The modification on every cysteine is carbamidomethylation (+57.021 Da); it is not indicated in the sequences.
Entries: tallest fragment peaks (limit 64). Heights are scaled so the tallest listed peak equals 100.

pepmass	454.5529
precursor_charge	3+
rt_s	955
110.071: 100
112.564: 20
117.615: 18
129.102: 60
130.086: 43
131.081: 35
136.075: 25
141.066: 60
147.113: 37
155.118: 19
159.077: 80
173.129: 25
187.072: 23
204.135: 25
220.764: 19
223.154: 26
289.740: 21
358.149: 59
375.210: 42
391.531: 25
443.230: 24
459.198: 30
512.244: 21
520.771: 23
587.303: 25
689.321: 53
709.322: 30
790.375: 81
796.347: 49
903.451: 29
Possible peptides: {"TGYHITGGNEQGK": 0.99}
PTMs: none
Formula: C57H88N18O21
Calculated monoisotopic mass: 1360.6371 Da
Mass error: -0.2 ppm
Matched intensity: 68%
Backbone bonds with an ion: 6 of 12
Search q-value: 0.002
Source protein: Protocadherin Fat 2 (Fat2, Q5F226)
Order taken from the database: T1-G2, Y3-H4, G7-Q11
Peak labels: Imm-H at 110.07, y8 at 790.38, b2 at 159.08, b2-H2O at 141.07, y1-H2O at 129.10, GYH internal at 358.15, y7 at 689.32, y1-NH3 at 130.09, y1 at 147.11, a2 at 131.08, b4 at 459.20, y9 at 903.45, y2 at 204.14, Imm-Y at 136.08, y4-H2O at 443.23, y10-NH3++ at 512.24

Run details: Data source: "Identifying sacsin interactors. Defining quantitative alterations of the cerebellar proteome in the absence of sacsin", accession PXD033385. The study's record names Homo sapiens and Mus musculus. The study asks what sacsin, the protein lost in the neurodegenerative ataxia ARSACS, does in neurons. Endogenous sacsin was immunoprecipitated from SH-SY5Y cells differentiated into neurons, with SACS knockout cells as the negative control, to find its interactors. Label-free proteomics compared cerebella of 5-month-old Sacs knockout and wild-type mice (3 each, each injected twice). Conditions of this sample: strain: C57BL/6; material: cerebellum; genotype: wild type; extract: whole tissue lysate (8 M urea); method: Orbitrap Exploris 480. Protein cleavage by trypsin. Method used for fragmentation: HCD.